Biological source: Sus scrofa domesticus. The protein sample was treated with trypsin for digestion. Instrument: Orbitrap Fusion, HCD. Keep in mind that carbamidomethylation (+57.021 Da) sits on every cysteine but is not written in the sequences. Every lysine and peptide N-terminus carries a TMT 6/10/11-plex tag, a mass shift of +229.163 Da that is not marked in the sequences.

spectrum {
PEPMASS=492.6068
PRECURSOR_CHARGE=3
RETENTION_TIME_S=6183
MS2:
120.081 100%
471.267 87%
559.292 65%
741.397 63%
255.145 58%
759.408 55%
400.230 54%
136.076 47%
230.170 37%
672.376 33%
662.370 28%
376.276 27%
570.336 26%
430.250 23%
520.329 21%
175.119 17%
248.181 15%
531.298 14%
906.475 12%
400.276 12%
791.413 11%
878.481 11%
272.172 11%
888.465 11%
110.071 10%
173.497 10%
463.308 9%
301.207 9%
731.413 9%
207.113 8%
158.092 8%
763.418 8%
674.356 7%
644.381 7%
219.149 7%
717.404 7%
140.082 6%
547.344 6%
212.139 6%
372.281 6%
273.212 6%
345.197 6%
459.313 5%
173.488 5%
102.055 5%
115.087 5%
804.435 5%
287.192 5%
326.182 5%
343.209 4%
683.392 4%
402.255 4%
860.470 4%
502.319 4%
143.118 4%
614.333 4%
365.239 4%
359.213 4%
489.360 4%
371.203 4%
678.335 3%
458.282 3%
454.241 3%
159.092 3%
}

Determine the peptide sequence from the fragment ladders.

Charge 3+ and m/z 492.6068 put the neutral mass of the precursor at 1474.799 Da.

y series, C-terminal end first, starting from the mass of water plus a proton (19.018):
y1 175.119: +156.101 = R
y2 272.172: +97.053 = P
y3 343.209: +71.037 = A
y4 400.230: +57.021 = G
y5 471.267: +71.037 = A
y6 570.336: +99.069 = V
y7 717.404: +147.068 = F
y8 804.435: +87.031 = S
The gap from the last y ion to the whole peptide (MH+) is 671.37, which corresponds to an open gap

The b-ion series, read from the N-terminus, with a start of 1.007 (one proton):
b1 301.207: +300.200 = A with the terminal +229.16
b2 430.250: +129.043 = E
b3 559.292: +129.042 = E
b4 672.376: +113.084 = L/I
b5 759.408: +87.032 = S
b6 906.475: +147.067 = F

Matched to AEELSFVAGAPR, 1474.798 Da calc. The masses do not tell L from I, so that choice is not read from the ladders.

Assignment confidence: 99%
Assignments:
102.06: immonium E
120.08: immonium F
158.09: y_1-17
175.12: y_1
230.17: whole tag
255.15: y_2-17
272.17: y_2
273.21: a_1
301.21: b_1
326.18: y_3-17
343.21: y_3
400.23: y_4
402.26: a_2
430.25: b_2
454.24: y_5-17
471.27: y_5
531.30: a_3
559.29: b_3
570.34: y_6
644.38: a_4
672.38: b_4
717.40: y_7
731.41: a_5
741.40: b_5-18
759.41: b_5
804.44: y_8
878.48: a_6
888.47: b_6-18
906.48: b_6